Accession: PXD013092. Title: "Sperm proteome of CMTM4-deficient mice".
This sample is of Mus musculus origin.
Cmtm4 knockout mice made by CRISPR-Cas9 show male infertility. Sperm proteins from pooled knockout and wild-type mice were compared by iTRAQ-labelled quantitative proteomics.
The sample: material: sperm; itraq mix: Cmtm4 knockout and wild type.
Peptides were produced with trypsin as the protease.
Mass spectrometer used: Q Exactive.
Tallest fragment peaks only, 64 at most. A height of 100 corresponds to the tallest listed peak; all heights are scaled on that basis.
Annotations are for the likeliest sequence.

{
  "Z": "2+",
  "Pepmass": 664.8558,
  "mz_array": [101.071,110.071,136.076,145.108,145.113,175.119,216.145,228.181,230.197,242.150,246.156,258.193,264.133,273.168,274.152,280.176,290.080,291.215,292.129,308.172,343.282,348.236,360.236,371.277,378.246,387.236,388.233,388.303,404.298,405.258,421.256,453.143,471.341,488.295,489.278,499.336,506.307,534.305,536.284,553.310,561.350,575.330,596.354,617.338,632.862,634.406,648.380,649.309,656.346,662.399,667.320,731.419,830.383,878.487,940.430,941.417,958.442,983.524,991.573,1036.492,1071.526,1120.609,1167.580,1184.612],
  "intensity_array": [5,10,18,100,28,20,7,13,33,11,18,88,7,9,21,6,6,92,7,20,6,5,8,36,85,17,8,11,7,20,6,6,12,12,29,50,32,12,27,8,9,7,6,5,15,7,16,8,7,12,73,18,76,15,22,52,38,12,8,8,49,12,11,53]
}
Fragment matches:
m/z 291.215: y1
m/z 378.246: y2
m/z 667.320: y4
m/z 830.383: y5
m/z 958.442: y6
m/z 1071.526: y7
m/z 258.193: b1
m/z 371.277: b2
m/z 499.336: b3
m/z 662.399: b4
m/z 360.236: y2-H2O
m/z 489.278: y3-H2O
m/z 649.309: y4-H2O
m/z 940.430: y6-H2O
m/z 941.417: y6-NH3
m/z 230.197: a1
m/z 343.282: a2
m/z 471.341: a3
m/z 634.406: a4
m/z 656.346: precursor-NH3++
m/z 242.150: int. IQ
m/z 264.133: int. QY-CO
m/z 290.080: int. C(cam)Q(deam)
m/z 292.129: int. QY
m/z 453.143: int. YC(cam)Q(deam)
m/z 101.071: Imm-Q
m/z 136.076: Imm-Y
m/z 145.108: cleaved tag
Match: (itraq4)-LIQYC(cam)Q(deam)SK(itraq4) [0.99]
Elemental formula: C53[13C]6H97N13[15N]2O17S | Explained intensity: 65% | Bonds covered: 6 of 7 | Measured neutral mass: 1327.697 Da | Order not shown by the fragments: C5-Q6